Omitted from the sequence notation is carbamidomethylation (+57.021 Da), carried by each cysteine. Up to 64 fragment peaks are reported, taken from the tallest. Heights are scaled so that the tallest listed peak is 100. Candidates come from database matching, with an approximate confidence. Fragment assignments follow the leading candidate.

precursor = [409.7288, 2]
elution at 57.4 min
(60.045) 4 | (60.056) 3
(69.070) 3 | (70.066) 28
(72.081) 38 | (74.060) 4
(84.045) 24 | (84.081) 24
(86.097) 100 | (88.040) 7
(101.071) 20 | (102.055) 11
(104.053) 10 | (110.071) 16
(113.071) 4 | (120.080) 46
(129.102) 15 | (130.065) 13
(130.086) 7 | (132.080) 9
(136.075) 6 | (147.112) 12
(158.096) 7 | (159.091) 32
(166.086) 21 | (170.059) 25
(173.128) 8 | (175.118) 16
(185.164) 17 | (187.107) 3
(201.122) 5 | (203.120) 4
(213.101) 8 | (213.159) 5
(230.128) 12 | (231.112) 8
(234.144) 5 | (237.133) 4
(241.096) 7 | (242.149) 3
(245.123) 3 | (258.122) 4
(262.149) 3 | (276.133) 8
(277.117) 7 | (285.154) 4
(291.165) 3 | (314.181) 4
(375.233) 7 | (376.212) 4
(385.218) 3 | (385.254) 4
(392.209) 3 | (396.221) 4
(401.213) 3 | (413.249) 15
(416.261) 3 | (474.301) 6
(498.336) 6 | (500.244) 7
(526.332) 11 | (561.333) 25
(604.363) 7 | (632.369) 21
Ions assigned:
imm S 60.045
imm V 72.081
imm L/I 86.097
imm W 159.091
y1 175.118
a2 230.128
y2-NH3 245.123
b2 258.122
y2 262.149
y3 375.233
parent-NH3²⁺ 401.213
y4 474.301
y5 561.333
y6 632.369
Peptide call: WASVLSR
Posterior probability: 0.99
Precursor error: -1.9 ppm
Explained intensity: 36%
Cleavages seen: 6 of 6
Protein match: Plakophilin 3a (PKP3, A0A671U3G5)
Residues: 691-697
Observed mass: 817.443 Da
Residues the ladder does not order: none

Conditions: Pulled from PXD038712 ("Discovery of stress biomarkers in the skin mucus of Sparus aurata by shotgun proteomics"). The sample is from Sparus aurata. Proteolytic enzyme: trypsin. Measurements were performed with Q Exactive as the instrument.